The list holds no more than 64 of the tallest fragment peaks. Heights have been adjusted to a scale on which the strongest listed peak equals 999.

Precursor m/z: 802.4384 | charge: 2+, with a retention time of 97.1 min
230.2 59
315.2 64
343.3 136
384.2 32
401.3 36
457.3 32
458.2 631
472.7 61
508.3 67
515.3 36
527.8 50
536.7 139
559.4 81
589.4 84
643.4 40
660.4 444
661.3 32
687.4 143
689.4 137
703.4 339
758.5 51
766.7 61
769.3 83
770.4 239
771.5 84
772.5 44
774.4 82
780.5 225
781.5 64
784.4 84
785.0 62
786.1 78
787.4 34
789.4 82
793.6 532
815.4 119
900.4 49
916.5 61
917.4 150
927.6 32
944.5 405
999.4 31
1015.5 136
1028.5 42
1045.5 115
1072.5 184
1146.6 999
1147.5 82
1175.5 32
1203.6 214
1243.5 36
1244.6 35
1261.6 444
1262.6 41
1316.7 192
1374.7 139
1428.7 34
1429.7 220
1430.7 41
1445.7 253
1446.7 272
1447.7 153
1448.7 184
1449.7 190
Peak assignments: y3 401.3, y5 589.4, y6 660.4, y7 789.4, y8 917.4, y9 1045.5, y10 1146.6, y11 1261.6, b1 343.3, b2 458.2, b3 559.4, b4 687.4, b5 815.4, b6 944.5, b7 1015.5, b8 1072.5, b9 1203.6, b10 1316.7, b11 1429.7, y3-NH3 384.2, y4-NH3 515.3, y6-NH3 643.4, y8-NH3 900.4, y9-NH3 1028.5, y11-H2O 1243.5, b6-NH3 927.6, a1 315.2, a5 787.4, a6 916.5, a9 1175.5, p-H2O(2+) 793.6, y6 13C 661.3, y10 13C 1147.5, y11 13C 1262.6, b11 13C 1430.7
Shortlist:
1. [+229.1629]-LDTQQEAGMLLR (0.99)
Modifications: a TMT 6/10/11-plex tag on the N-terminus | Molecular formula: C65[13C]4H119N18[15N]O22S | Calculated mass: 1602.8602 Da | Mass error: +1.3 ppm | Cleavages seen: 11 of 11 | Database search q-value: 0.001 | Protein match: Pre-rRNA-processing protein TSR1 homolog (TSR1, Q2NL82) | Organism: Homo sapiens | Neutral mass: 1602.862 Da | Specificity: one end was not made by the enzyme | Order not shown by the fragments: none

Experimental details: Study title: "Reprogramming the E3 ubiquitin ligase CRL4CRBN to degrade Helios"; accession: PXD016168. The specimen is from Homo sapiens. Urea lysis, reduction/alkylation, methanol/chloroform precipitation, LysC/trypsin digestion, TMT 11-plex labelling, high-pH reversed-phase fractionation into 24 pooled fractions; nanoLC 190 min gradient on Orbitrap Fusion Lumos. Recorded for this sample: run type: fraction series; strain: Jurkat; material: cells; health: T-cell acute lymphoblastic leukemia cell line; time: 4 hours; tmt channels: vehicle (DMSO) x3, ALV1 1 µM, ALV2 1 µM; fraction: 4. The digesting enzyme was trypsin. Measured on Orbitrap Fusion Lumos (CID). Low-resolution MS/MS; allow 0.5 m/z on fragment masses.